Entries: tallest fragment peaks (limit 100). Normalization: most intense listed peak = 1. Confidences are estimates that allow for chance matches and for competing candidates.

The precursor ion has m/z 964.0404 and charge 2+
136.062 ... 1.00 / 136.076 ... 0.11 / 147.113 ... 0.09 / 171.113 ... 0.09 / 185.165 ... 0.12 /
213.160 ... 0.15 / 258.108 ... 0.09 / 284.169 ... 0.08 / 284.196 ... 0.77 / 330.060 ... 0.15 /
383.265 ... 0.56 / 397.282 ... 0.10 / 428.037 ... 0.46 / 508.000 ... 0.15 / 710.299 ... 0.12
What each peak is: y1 147.113, b1 171.113, b2 284.196, b3 383.265, int LV-CO 185.165, int LV 213.160, Imm-Y 136.076
Peptide call: [Carbamidomethyl]-LLVNPAMSPVYKPAIEK
P(correct): 40%
Runners-up: LVAVGNTFVYPIAGYSKK, probability 15%; something else, probability 45%
Different peptides fit this precursor.
Observed mass: 1926.066 Da

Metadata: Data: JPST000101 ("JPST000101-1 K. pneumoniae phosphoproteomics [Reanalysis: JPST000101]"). The biological material was derived from Klebsiella pneumoniae. Conditions of this sample: extract: phosphopeptide enrichment. Proteins were cut into peptides with trypsin. Acquired on TripleTOF 5600.